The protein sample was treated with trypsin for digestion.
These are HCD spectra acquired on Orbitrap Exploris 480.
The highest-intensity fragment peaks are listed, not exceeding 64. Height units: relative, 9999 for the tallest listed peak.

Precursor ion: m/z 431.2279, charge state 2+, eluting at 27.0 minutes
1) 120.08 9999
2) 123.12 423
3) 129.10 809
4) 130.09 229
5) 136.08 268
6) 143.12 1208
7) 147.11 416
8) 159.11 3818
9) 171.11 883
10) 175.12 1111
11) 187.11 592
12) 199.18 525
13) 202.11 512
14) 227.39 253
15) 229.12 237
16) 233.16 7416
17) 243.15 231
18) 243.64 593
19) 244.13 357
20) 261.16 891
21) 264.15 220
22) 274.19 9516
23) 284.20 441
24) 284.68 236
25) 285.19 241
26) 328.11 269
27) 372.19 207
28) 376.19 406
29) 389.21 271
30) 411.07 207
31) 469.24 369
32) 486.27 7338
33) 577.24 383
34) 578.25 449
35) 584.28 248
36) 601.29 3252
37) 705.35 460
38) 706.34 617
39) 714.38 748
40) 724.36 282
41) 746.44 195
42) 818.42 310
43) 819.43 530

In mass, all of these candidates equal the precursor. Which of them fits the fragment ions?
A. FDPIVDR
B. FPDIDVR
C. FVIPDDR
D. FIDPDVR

D
Matched b and y fragment ions: 3 for A, 4 for B, 2 for C and 9 for D.

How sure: 0.99
Fragment ions: 175.12 y1+ | 274.19 y2+ | 389.21 y3+ | 486.27 y4+ | 243.64 y4++ | 601.29 y5+ | 714.38 y6+ | 261.16 b2+ | 376.19 b3+ | 372.19 y3-NH3+ | 469.24 y4-NH3+ | 243.15 b2-H2O+ | 233.16 a2+ | 229.12 internal-ID | 328.11 internal-DPD | 120.08 Imm-F